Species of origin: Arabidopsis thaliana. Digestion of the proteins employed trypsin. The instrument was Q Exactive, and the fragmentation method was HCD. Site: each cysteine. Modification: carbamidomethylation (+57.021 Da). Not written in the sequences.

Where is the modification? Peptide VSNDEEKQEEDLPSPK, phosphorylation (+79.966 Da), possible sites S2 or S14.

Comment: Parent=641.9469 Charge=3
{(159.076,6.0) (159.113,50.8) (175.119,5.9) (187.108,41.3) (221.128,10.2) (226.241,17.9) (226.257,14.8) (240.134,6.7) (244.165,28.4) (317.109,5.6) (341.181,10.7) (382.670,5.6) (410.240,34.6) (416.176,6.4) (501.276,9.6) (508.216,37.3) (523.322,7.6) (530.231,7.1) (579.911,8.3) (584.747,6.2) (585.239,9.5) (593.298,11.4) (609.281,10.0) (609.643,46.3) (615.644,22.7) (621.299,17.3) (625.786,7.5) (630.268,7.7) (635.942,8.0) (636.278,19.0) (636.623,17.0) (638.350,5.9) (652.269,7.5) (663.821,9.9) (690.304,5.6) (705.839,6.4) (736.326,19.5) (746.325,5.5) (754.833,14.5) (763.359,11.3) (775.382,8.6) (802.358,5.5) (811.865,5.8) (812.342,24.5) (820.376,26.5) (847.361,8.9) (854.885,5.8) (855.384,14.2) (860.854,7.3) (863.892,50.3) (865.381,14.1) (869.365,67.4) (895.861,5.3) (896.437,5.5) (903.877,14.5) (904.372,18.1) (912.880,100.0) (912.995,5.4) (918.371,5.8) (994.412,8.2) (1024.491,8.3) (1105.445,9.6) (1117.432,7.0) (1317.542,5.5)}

The signal assigned to b2 at 187.108, y4 at 508.216 and y14^2+ at 869.365 is compatible with S14 and not with S2. So it is S14: VSNDEEKQEEDLPS(ph)PK.

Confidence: 99%
Ion assignments: a2 at 159.113, b2 at 187.108, y2 at 244.165, internal SND at 317.109, y4-H3PO4 at 410.240, b4 at 416.176, y4 at 508.216, y5-H3PO4 at 523.322, b9^2+ at 530.231, y14^3+ at 579.911, prec-H3PO4^3+ at 609.281, y5 at 621.299, y10^2+ at 625.786, prec-H2O^3+ at 635.942, y6-H3PO4 at 638.350, b11^2+ at 652.269, y11^2+ at 690.304, y12-H3PO4^2+ at 705.839, y6 at 736.326, y12^2+ at 754.833, y13-H3PO4^2+ at 763.359, b7 at 802.358, y13^2+ at 812.342, y14-H3PO4^2+ at 820.376, y7-H2O at 847.361, y14-NH3^2+ at 860.854, y15-H3PO4^2+ at 863.892, y14^2+ at 869.365, y8-H3PO4 at 896.437, y15-H2O^2+ at 903.877, y15-NH3^2+ at 904.372, y15^2+ at 912.880, y8 at 994.412, y9-H3PO4 at 1024.491, y9-NH3 at 1105.445